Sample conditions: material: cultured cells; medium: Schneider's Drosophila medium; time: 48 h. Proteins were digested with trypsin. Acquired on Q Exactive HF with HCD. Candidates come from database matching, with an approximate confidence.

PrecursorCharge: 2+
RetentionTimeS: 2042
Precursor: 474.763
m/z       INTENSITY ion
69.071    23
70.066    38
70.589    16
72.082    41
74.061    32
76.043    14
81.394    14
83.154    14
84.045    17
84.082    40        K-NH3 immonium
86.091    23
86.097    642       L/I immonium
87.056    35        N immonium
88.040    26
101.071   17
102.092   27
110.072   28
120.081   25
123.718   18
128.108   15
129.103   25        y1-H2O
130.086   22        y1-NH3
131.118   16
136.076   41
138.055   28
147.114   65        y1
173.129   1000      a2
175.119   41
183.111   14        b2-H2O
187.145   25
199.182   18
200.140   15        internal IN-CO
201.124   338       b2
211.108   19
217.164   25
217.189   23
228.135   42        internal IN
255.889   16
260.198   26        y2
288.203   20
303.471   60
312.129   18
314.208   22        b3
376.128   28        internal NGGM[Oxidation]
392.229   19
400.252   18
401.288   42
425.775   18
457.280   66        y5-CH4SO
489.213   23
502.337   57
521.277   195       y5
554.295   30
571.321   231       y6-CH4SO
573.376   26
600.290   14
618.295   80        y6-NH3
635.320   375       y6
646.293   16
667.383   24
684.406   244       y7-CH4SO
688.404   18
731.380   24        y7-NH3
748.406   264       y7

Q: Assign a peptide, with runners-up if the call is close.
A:
  SIINGGM[Oxidation]LK	0.99

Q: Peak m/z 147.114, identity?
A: m/z 147.114 is labelled y1, which refers to the last residue (K), charge 1+.

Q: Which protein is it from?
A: GEO08380p1 (RPA3, Q9VYW3), residues 8 to 16.

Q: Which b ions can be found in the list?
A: b2 and b3.